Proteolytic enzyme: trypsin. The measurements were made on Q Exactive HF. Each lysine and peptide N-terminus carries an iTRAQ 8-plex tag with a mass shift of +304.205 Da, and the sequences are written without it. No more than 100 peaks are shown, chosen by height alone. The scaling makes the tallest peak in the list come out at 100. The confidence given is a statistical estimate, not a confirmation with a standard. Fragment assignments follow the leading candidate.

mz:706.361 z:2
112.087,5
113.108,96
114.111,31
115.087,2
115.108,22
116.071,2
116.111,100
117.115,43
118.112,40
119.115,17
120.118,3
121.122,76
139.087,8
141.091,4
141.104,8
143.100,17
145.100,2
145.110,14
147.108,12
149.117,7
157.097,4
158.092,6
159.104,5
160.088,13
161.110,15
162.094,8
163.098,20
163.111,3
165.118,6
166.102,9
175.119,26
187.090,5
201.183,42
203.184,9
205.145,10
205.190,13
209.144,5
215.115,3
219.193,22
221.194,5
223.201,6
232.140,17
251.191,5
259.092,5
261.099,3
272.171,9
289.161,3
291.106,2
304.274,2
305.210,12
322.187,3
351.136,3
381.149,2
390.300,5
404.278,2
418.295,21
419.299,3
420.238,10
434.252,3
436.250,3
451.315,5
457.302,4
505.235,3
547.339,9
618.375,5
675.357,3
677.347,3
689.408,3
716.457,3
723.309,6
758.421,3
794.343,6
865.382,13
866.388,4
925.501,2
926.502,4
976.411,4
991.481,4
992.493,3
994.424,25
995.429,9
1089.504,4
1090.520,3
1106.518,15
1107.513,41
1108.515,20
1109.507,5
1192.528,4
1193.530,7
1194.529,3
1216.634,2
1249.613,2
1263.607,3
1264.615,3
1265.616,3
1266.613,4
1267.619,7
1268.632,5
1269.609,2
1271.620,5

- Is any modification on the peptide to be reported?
  None to report.

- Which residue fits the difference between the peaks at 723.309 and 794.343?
  The observed gap, 71.034, agrees with the residue mass of alanine (A), 71.037.

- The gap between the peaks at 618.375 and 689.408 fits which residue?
  With a residue mass of 71.037, alanine (A) matches the gap of 71.033.

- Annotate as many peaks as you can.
  immonium R-NH3 112.087, reporter 113.108, reporter 114.111, reporter 115.108, reporter 116.111, reporter 117.115, reporter 118.112, reporter 119.115, reporter 120.118, reporter 121.122, y1-NH3 158.092, y1 175.119, y2-NH3 215.115, y2 232.140, tag ion 305.210, a1 390.300, b1 418.295, b1 iso1 419.299, y5 505.235, b2 547.339, b3 618.375, b4 689.408, y7 723.309, y8 794.343, y9 865.382, y9 iso1 866.388, y10-H2O 976.411, y10 994.424, y10 iso1 995.429

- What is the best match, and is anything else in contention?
  IEAASMSGEGR (0.99)

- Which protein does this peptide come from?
  Low density lipoprotein receptor-related protein 1Aa (A0A3Q1GW65), residues 1403 to 1413; it is shared, with other genes numbering 1.

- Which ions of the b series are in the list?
  b1, b2, b3 and b4.

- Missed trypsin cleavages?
  None.